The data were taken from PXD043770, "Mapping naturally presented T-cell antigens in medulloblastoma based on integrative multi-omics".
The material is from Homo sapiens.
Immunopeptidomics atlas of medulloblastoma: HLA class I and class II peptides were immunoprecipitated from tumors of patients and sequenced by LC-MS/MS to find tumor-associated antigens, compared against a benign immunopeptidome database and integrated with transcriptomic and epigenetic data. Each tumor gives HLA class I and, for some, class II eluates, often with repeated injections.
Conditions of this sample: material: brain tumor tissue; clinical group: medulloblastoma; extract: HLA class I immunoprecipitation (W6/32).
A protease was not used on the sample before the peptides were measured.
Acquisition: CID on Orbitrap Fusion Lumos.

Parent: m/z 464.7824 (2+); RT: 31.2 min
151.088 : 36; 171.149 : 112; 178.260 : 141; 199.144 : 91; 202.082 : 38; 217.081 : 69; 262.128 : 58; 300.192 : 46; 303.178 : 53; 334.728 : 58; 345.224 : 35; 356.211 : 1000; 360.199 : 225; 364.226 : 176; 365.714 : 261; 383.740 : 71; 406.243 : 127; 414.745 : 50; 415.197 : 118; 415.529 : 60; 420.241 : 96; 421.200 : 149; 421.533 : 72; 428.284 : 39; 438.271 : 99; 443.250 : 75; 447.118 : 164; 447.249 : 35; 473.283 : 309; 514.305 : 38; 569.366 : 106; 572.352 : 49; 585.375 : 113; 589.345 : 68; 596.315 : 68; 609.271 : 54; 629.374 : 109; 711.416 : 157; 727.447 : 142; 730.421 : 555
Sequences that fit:
#1 VVTGVIGQR (99%)
Modifications: none
Molecular formula: C40H73N13O12
Theoretical neutral mass: 927.5502 Da
Precursor error: +0.1 ppm
Intensity explained: 40%
Bond coverage: 6 of 8
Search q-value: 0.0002
Organism: Homo sapiens
Assigned peaks: [(171.15, "a2"), (199.14, "b2"), (300.19, "b3"), (303.18, "y2"), (360.20, "y3"), (365.71, "y7++"), (406.24, "y8-H2O++"), (438.27, "b5-H2O"), (473.28, "y4"), (569.37, "b6"), (572.35, "y5"), (629.37, "y6"), (730.42, "y7")]